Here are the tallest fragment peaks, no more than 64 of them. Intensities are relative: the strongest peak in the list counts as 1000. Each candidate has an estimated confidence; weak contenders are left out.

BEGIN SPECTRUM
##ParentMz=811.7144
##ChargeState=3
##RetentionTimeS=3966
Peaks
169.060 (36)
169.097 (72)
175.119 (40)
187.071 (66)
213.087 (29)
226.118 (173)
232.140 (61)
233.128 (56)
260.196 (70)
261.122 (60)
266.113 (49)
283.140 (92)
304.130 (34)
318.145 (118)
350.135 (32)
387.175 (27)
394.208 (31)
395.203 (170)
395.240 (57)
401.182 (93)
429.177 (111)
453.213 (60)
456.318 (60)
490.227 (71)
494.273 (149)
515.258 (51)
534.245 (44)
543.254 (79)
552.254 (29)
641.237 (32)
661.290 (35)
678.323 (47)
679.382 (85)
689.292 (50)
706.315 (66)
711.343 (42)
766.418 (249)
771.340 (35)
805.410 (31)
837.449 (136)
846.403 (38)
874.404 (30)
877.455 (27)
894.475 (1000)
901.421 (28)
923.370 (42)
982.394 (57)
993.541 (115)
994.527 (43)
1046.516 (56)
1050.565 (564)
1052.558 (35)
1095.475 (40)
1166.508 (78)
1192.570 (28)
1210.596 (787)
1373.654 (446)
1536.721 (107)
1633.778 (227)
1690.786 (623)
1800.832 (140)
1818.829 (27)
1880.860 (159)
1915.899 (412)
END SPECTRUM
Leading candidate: EGYPAPQGPYYC(+57.02)GVGASK(+57.02)VYGR [probable]
Modifications: carbamidomethylation on C12 and carbamidomethylation on K18
Chemical formula: C109H157N29O33S
Calculated monoisotopic mass: 2432.1219 Da
Precursor mass error: -0.2 ppm
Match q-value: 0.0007
Neutral mass: 2432.121 Da
Assigned peaks:
175.12	y1
232.14	y2
395.20	y3
494.27	y4
679.38	y5
766.42	y6
837.45	y7
894.48	y8
993.54	y9
1050.57	y10
1210.60	y11
1373.65	y12
1536.72	y13
1633.78	y14
1690.79	y15
1818.83	y16
1915.90	y17
187.07	b2
350.14	b3
877.46	y8-NH3
1192.57	y11-H2O
678.32	y12-H2O(2+)
1800.83	y16-H2O
901.42	y16-NH3(2+)
169.06	b2-H2O
429.18	b4-H2O
169.10	int(PA)
226.12	int(PQ)
233.13	int(YP-CO)
261.12	int(YP)
283.14	int(PQG)
318.15	int(GYP)
394.21	int(PAPQ)
543.25	int(PQGPY)
641.24	int(PYYC(+57.02)G)
706.32	int(PQGPYY)

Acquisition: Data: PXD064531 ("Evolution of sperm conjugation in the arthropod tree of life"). Experimental condition: organism: Cuerna striata; material: spermatostyles (pooled from several males); extract: SDS-PAGE gel slice, in-gel tryptic digest; fraction: gel slice 3. The protein sample was treated with trypsin for digestion. The data come from Orbitrap Fusion Lumos.